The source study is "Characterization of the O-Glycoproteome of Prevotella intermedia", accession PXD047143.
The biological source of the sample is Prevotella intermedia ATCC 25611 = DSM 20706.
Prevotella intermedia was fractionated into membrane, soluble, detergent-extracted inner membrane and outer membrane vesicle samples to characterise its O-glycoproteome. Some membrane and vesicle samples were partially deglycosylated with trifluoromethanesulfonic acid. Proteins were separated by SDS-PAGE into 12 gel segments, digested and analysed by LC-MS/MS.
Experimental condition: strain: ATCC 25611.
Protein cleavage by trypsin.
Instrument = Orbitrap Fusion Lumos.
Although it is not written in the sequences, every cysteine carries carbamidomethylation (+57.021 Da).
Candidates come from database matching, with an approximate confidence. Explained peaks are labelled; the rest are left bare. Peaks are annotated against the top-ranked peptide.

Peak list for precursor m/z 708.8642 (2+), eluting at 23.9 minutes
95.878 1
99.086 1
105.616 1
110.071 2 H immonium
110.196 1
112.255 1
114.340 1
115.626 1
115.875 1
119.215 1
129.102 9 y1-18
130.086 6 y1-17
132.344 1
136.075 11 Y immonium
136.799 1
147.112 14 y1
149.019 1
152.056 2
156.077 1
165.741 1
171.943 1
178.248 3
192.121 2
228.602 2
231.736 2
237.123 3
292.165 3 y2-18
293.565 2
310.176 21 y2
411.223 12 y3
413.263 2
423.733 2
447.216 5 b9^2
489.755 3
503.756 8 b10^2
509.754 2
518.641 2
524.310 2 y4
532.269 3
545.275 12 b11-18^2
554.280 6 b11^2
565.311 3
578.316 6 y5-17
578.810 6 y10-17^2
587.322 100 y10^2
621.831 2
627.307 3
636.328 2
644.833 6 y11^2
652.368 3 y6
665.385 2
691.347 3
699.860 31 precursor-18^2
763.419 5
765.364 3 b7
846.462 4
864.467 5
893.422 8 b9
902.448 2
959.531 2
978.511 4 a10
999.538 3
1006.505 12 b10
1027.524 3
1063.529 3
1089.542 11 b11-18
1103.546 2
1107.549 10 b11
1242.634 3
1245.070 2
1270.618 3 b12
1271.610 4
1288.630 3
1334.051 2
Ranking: {"AGN[Deamidated]HRVEGALTYK": "firm, 99%"}
PTMs: deamidation on N3; Intensity explained: 75%; Bonds covered: 7 of 12; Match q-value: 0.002; Stretches of unproven order: A1-G2, H4-E7, G8-A9